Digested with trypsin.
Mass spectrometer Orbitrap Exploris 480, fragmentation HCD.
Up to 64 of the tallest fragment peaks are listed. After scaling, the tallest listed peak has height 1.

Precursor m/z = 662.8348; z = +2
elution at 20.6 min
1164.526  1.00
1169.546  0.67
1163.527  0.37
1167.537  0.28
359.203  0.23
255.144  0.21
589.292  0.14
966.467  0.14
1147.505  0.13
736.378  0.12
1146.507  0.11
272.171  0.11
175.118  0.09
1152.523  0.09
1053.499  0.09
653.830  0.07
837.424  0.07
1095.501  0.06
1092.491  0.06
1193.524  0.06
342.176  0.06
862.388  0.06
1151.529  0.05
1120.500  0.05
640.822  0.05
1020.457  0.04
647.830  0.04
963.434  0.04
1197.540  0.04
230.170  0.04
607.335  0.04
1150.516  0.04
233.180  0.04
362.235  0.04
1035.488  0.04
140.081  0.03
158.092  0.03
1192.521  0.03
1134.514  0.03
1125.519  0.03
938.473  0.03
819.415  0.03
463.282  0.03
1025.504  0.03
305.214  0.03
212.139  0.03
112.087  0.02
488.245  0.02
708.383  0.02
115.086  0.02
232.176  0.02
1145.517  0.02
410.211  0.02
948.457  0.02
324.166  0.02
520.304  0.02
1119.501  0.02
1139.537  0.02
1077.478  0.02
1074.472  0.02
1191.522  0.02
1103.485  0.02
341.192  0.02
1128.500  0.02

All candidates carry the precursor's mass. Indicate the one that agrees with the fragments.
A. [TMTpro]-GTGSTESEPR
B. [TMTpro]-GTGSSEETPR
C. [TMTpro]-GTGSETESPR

Chosen: C ([TMTpro]-GTGSETESPR).

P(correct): 0.99
Assignments: 175.118 -> y1 | 272.171 -> y2 | 359.203 -> y3 | 488.245 -> y4 | 589.292 -> y5 | 862.388 -> y8 | 963.434 -> y9 | 362.235 -> b1 | 463.282 -> b2 | 520.304 -> b3 | 607.335 -> b4 | 736.378 -> b5 | 837.424 -> b6 | 966.467 -> b7 | 1053.499 -> b8 | 158.092 -> y1-NH3 | 255.144 -> y2-NH3 | 341.192 -> y3-H2O | 342.176 -> y3-NH3 | 819.415 -> b6-H2O | 948.457 -> b7-H2O | 1035.488 -> b8-H2O | 708.383 -> a5 | 938.473 -> a7 | 1025.504 -> a8 | 653.830 -> parent-H2O²⁺ | 112.087 -> immonium R-NH3 | 305.214 -> intact tag